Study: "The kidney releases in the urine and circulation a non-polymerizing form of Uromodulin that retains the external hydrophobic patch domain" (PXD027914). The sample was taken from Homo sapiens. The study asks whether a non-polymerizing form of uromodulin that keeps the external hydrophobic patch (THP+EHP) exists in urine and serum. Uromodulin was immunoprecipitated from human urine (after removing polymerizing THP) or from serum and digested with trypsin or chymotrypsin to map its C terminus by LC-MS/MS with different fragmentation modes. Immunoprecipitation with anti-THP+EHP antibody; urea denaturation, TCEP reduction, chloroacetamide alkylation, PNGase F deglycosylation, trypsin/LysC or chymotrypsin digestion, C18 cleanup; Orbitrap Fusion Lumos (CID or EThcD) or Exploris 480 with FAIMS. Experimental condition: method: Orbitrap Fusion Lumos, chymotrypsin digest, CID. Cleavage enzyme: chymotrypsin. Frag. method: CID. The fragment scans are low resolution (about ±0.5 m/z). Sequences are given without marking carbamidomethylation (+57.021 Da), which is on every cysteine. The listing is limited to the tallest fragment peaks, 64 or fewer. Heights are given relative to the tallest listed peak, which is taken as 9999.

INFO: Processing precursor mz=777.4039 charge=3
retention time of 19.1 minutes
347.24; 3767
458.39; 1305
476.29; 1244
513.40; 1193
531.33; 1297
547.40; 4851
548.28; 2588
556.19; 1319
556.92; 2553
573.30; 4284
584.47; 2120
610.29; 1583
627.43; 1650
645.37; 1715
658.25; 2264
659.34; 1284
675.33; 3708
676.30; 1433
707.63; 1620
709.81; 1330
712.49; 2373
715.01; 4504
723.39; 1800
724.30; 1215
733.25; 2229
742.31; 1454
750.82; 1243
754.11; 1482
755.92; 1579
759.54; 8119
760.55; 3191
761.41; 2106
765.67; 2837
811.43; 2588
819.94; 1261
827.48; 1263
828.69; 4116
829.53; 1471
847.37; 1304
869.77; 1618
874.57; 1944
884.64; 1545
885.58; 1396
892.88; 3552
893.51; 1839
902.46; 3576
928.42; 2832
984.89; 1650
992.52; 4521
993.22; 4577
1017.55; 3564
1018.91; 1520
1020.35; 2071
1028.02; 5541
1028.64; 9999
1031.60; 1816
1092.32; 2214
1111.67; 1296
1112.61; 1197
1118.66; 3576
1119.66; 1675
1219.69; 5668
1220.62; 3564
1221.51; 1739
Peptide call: LREGKQVGSGVTTDQVQAEAKE (near certain, 99%)
Modifications: none
Molecular formula: C96H164N30O37
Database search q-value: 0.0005
Measured neutral mass: 2329.190 Da
Peptide ends: one end was not made by the enzyme
Peak annotations:
347.24; 3767 = y3
458.39; 1305 = ?
476.29; 1244 = y4
513.40; 1193 = ?
531.33; 1297 = ?
547.40; 4851 = y5
548.28; 2588 = ?
556.19; 1319 = ?
556.92; 2553 = ?
573.30; 4284 = ?
584.47; 2120 = b5
610.29; 1583 = y11^2
627.43; 1650 = ?
645.37; 1715 = ?
658.25; 2264 = ?
659.34; 1284 = ?
675.33; 3708 = y6
676.30; 1433 = y6 13C
707.63; 1620 = ?
709.81; 1330 = ?
712.49; 2373 = b6
715.01; 4504 = b14^2
723.39; 1800 = ?
724.30; 1215 = ?
733.25; 2229 = ?
742.31; 1454 = ?
750.82; 1243 = ?
754.11; 1482 = ?
755.92; 1579 = ?
759.54; 8119 = ?
760.55; 3191 = ?
761.41; 2106 = ?
765.67; 2837 = ?
811.43; 2588 = b7
819.94; 1261 = ?
827.48; 1263 = ?
828.69; 4116 = b16^2
829.53; 1471 = ?
847.37; 1304 = ?
869.77; 1618 = ?
874.57; 1944 = ?
884.64; 1545 = ?
885.58; 1396 = ?
892.88; 3552 = b17^2
893.51; 1839 = ?
902.46; 3576 = y8
928.42; 2832 = b18^2
984.89; 1650 = ?
992.52; 4521 = b19^2
993.22; 4577 = ?
1017.55; 3564 = y9
1018.91; 1520 = ?
1020.35; 2071 = ?
1028.02; 5541 = b20^2
1028.64; 9999 = ?
1031.60; 1816 = ?
1092.32; 2214 = b21^2
1111.67; 1296 = b11
1112.61; 1197 = ?
1118.66; 3576 = y10
1119.66; 1675 = y10 13C
1219.69; 5668 = y11
1220.62; 3564 = y11 13C
1221.51; 1739 = ?